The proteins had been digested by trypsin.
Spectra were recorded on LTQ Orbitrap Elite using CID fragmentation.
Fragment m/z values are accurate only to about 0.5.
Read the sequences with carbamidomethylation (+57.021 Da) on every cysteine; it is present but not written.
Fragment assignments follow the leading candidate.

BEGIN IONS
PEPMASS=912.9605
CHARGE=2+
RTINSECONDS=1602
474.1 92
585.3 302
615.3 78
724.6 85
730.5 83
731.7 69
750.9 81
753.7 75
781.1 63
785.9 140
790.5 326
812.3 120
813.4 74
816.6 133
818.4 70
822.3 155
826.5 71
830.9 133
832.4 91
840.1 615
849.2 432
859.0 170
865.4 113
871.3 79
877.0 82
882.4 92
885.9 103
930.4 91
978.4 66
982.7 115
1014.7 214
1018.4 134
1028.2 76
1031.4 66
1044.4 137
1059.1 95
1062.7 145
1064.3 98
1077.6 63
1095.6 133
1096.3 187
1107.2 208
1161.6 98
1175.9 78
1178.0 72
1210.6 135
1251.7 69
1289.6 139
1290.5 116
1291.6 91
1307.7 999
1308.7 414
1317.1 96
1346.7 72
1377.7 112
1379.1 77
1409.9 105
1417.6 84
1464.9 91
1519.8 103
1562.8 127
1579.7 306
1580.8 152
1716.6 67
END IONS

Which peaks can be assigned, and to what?
1095.6: y10 | 1210.6: y11 +D | 1307.7: y12 +P | 849.2: y15(2+) +CTK | 615.3: b5 | 930.4: b8 +DLS | 1044.4: b9 +N | 1377.7: b12 +GYI | 1579.7: b14 +SD | 790.5: b14(2+) | 1077.6: y10-H2O | 1289.6: y12-H2O | 1417.6: y13-H2O | 1519.8: y14-NH3 | 826.5: b7-NH3 | 840.1: b15(2+) or y15-H2O(2+) | 1290.5: y12-H2O 13C | 1308.7: y12 13C | 1580.8: b14 13C

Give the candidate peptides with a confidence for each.
1. KCTKPDLSNGYISDVK (almost certain)